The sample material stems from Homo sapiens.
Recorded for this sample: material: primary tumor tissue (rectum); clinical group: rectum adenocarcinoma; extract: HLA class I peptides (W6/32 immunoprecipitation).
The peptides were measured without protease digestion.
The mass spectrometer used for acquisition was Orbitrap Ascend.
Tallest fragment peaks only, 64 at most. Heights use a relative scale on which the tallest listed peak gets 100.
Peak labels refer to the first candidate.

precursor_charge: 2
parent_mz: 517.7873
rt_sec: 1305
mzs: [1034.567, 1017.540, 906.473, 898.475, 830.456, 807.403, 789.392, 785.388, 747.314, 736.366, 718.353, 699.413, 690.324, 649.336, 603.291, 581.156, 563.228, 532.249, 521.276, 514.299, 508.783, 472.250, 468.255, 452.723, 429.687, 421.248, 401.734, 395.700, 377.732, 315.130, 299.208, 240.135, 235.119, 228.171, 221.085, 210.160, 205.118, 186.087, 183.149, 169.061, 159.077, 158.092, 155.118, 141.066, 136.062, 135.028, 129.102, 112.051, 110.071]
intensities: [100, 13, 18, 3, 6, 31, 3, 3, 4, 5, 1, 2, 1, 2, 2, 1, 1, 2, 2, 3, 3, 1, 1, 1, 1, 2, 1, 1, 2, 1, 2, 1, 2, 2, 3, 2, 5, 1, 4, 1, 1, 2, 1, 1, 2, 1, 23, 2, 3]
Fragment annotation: 1034.567 (precursor), 807.403 (y8), 906.473 (y9), 830.456 (b8), 205.118 (y2), 736.366 (y7), 789.392 (y8-H2O), 508.783 (precursor-H2O 2+), 514.299 (b5), 521.276 (y5), 210.160 (b2-H2O), 699.413 (b7), 228.171 (b2), 649.336 (y6), 299.208 (b3), 718.353 (y7-H2O)
Possible sequences: {"KVASQKGMSV": "99%"}
Theoretical neutral mass: 1033.5590 Da; Mass error: +1.0 ppm; Intensity explained: 67%; Cleavages seen: 7 of 9; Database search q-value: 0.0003; Protein's organism: Homo sapiens; Precursor neutral mass: 1033.560 Da; Order not shown by the fragments: K6-G7, S9-V10